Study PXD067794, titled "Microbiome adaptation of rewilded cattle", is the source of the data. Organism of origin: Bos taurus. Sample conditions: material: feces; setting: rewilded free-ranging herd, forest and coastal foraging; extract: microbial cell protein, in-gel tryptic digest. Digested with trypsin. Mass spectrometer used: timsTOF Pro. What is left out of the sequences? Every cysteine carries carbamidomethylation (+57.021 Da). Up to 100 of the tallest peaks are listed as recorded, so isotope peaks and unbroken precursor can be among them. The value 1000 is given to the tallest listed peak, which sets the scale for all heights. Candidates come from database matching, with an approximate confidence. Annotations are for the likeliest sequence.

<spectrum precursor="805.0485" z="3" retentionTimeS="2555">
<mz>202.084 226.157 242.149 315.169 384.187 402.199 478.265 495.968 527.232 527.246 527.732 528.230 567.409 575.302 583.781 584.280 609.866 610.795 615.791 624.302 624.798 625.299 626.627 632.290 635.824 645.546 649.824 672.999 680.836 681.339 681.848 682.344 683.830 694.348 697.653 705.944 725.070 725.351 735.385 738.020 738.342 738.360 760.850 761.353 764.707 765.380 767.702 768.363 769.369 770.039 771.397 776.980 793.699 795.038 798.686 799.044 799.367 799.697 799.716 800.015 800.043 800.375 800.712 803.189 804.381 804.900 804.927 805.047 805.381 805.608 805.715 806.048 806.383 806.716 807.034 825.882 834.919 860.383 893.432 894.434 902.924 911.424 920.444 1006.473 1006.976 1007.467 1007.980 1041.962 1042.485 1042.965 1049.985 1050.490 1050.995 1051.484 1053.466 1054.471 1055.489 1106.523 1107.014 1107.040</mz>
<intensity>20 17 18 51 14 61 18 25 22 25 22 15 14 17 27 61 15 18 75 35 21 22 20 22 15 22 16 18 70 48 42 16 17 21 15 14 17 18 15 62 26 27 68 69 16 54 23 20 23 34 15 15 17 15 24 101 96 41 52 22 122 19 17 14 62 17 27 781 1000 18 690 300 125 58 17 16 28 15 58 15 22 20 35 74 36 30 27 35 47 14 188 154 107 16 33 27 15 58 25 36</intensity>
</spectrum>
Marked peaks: 478.265: y4; 694.348: y6; 765.380: y7; 893.432: y8; 1053.466: y9; 527.232: y9(2+); 583.781: y10(2+); 683.830: y12(2+); 834.919: y15(2+); 920.444: y17(2+); 1006.473: y19(2+); 1049.985: y20(2+); 1106.523: y21(2+); 738.020: y21(3+); 202.084: b2; 315.169: b3; 402.199: b4; 624.302: b13(2+); 680.836: b14(2+); 760.850: b15(2+); 1041.962: b20(2+); 226.157: y2-18; 384.187: b4-18; 615.791: b13-17(2+); 799.044: p-18(3+); 799.367: p-17(3+); 805.047: p(3+); 527.732: y9(2+) M+1; 528.230: y9(2+) M+2; 681.339: b14(2+) M+1; 738.360: y21(3+) M+1; 761.353: b15(2+) M+1; 799.697: p-17(3+) M+1; 805.381: p(3+) M+1; 805.715: p(3+) M+2; 806.048: p(3+) M+3; 894.434: y8 M+1; 1006.976: y19(2+) M+1; 1050.490: y20(2+) M+1; 1050.995: y20(2+) M+2; 1054.471: y9 M+1
Possible identities:
1. NSLSGDGNSKSSLICQATDFSPK (prob. 99%)
Modified residues: only the fixed ones
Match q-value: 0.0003
Order taken from the database: N1-S2, G5-D6, G7-N8, S9-S11, S12-L13, T18-D19, S21-K23